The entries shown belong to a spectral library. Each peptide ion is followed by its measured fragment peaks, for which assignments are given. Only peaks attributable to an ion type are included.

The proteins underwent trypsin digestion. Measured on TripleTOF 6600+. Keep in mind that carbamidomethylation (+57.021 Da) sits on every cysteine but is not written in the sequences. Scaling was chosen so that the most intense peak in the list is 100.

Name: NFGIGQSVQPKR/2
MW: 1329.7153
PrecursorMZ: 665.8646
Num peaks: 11
175.12 7 y_1
319.14 7 b_3
400.27 7 y_3
627.39 7 y_5
657.34 3 p-NH3^2
714.43 10 y_6
786.38 7 b_8-NH3
899.50 22 y_8
931.46 7 b_9
1069.61 14 y_10
1330.72 100 p
Certainty: almost certain